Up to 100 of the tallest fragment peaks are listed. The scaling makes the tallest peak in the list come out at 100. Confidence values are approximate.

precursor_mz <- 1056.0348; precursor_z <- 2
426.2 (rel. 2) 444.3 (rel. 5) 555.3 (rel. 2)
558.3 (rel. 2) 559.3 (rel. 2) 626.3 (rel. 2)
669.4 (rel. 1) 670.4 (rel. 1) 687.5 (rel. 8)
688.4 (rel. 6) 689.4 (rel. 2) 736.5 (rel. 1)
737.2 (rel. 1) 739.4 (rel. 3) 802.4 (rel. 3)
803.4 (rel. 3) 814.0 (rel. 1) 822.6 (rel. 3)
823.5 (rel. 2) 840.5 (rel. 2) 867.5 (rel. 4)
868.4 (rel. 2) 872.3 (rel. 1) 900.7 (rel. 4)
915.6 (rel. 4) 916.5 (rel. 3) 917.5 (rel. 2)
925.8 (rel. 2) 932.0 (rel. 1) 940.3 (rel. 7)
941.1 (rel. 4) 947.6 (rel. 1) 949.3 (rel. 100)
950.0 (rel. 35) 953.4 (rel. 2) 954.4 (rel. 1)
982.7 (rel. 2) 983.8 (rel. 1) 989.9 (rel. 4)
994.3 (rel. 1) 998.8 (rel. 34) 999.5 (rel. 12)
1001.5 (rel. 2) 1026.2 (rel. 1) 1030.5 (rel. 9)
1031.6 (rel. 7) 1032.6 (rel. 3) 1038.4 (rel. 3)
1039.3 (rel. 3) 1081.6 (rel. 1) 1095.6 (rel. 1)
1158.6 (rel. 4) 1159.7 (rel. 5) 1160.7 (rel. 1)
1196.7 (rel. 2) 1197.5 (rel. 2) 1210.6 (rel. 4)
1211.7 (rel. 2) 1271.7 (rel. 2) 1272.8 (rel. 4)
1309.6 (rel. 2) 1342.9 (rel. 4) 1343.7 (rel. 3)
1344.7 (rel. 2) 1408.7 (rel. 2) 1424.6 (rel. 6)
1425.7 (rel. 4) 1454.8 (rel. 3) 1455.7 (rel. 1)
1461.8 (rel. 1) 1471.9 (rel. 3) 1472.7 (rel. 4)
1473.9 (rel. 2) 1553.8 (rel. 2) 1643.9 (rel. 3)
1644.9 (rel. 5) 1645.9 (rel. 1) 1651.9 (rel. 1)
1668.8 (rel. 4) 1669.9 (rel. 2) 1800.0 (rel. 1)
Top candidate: DVPGVGDEALKDLDENGVIR - secure, 99%
PTMs: none
Chemical formula: C89H147N25O34
Theoretical neutral mass: 2110.0542 Da
Error: +0.4 ppm
Bonds covered: 13 of 19
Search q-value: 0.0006
Protein match: DNA-directed RNA polymerase subunit beta (rpoB, A0A1M5ZRY5)
Taxon: Butyrivibrio fibrisolvens
Peak identities:
  426.2 y4-H2O
  444.3 y4
  687.5 y6
  802.4 y7
  900.7 y17++
  915.6 y8
  916.5 y8 iso1
  949.3 y18++
  998.8 y19++
  1030.5 y9
  1031.6 y9 iso1
  1158.6 y10
  1196.7 b12
  1197.5 b12 iso1
  1271.7 y11
  1309.6 b13
  1342.9 y12
  1343.7 y12 iso1
  1424.6 b14
  1425.7 b14 iso1
  1454.8 y13-NH3
  1455.7 y13-NH3 iso1
  1471.9 y13
  1643.9 y15

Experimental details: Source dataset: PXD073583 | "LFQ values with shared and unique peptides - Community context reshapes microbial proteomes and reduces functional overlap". Experimental condition: medium: YCFA medium. The digesting enzyme was trypsin. Acquired with CID fragmentation. The fragment scans are low resolution (about ±0.5 m/z).